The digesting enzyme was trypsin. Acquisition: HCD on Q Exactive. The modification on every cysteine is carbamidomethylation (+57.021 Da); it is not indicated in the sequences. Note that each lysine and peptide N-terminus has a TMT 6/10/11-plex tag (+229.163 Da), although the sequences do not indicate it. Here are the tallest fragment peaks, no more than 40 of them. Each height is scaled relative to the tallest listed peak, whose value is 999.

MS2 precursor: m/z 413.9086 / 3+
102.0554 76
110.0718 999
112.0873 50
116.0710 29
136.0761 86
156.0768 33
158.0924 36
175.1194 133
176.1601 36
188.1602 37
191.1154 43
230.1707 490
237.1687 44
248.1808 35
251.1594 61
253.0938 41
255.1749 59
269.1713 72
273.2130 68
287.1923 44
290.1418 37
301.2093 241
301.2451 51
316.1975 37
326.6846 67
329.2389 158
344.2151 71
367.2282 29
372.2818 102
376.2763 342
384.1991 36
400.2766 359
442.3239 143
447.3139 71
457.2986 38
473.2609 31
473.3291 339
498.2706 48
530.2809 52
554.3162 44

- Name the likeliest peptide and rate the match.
  AVHDDPK
Confidence: 99%

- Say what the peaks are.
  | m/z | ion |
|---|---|
| 110.0718 | immonium H |
| 230.1707 | tag ion |
| 400.2766 | b2 |
| 376.2763 | y1 |
| 473.3291 | y2 |
| 301.2093 | b1 |
| 372.2818 | a2 |
| 269.1713 | b3(2+) |
| 273.2130 | a1 |
| 326.6846 | b4(2+) |
| 237.1687 | y2(2+) |
| 253.0938 | HD internal |
| 384.1991 | b5(2+) |